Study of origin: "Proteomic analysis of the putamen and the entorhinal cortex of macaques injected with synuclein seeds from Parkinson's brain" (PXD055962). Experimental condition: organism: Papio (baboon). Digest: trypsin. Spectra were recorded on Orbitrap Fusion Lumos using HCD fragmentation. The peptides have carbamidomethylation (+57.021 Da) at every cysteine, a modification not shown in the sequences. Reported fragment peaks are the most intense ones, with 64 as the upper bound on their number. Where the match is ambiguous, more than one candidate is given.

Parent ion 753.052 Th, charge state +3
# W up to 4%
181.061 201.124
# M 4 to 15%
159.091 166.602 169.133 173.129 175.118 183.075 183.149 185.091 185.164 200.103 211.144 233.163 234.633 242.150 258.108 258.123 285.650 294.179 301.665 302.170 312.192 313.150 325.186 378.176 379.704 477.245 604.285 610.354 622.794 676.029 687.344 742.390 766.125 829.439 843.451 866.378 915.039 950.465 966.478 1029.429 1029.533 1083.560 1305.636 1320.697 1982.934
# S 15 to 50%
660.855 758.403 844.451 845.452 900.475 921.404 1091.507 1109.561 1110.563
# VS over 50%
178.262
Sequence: AQPVQAFGSTLQEAAPSQLEGK
Match confidence: fairly high
PTMs: none; Elemental formula: C98H157N27O34; Explained intensity: 17%; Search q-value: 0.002; Protein: Chromosome 1 open reading frame 198 (C1orf198, A0A8I5NBR4)
Fragment matches: 183.08 b2-NH3, 200.10 b2, 379.70 y7++, 742.39 b7, 758.40 y7, 829.44 y8, 900.48 y9